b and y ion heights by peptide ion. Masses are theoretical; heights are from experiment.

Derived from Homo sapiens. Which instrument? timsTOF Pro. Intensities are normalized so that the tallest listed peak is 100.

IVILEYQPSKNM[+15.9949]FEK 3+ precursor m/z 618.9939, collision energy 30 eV
326.244: 50 = b3
498.745: 56 = y8^2
570.259: 15 = y4
644.306: 57 = y10^2
684.302: 30 = y5
708.827: 100 = y11^2
765.369: 87 = y12^2
790.413: 57 = b13^2
812.397: 71 = y6
821.911: 54 = y13^2
871.445: 39 = y14^2
996.482: 28 = y8

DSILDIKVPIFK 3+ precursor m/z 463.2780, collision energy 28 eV
294.181: 34 = y2
504.318: 100 = y4
536.842: 40 = y9^2
603.386: 39 = y5
731.481: 21 = y6

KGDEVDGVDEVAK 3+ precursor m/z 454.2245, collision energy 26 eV
281.148: 76 = y5^2
301.151: 44 = b3
317.218: 94 = y3
416.706: 90 = y8^2
430.193: 51 = b4
446.261: 86 = y4
529.262: 80 = b5
561.288: 100 = y5
588.275: 83 = y11^2
644.289: 51 = b6
660.356: 64 = y6
701.310: 59 = b7
717.378: 46 = y7
832.405: 41 = y8

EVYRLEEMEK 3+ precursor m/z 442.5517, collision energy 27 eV
276.155: 56 = y2
407.196: 47 = y3
460.230: 54 = b7^2
467.737: 100 = y7^2
536.238: 49 = y4
549.268: 86 = y8^2
598.803: 66 = y9^2
661.367: 37 = b5
665.281: 44 = y5
778.365: 50 = y6
790.409: 37 = b6
1050.492: 6 = b8

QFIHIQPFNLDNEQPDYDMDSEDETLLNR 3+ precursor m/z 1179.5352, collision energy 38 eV
289.162: 25 = y2
389.218: 24 = b3
402.246: 28 = y3
515.330: 36 = y4
526.277: 19 = b4
563.296: 38 = b9^2
616.378: 25 = y5
619.838: 46 = b10^2
639.361: 29 = b5
745.420: 31 = y6
767.420: 58 = b6
798.894: 5 = b13^2
800.843: 32 = y13^2
862.923: 57 = b14^2
906.883: 50 = y15^2
968.963: 23 = b16^2
970.913: 100 = y16^2
989.490: 32 = y8
1035.434: 25 = y17^2
1092.455: 41 = y18^2
1125.584: 19 = b9
1173.528: 36 = b19^2
1191.549: 17 = y10
1231.042: 49 = b20^2
1322.589: 34 = y11
1385.593: 31 = y23^2

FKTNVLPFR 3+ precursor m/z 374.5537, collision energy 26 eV
377.218: 95 = b3
419.240: 66 = y3
532.324: 13 = y4
590.330: 66 = b5
846.483: 100 = y7

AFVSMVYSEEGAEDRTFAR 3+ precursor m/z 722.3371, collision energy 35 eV
219.113: 41 = b2
318.181: 6 = b3
405.213: 5 = b4
447.725: 72 = y7^2
483.244: 37 = y8^2
494.272: 38 = y4
536.254: 52 = b5
576.276: 28 = y10^2
635.322: 16 = b6
640.797: 54 = y11^2
650.373: 36 = y5
684.313: 56 = y12^2
765.400: 31 = y6
765.845: 100 = y13^2
815.379: 70 = y14^2
880.899: 67 = y15^2
924.415: 81 = y16^2
965.480: 19 = y8
973.949: 40 = y17^2
1022.501: 25 = y9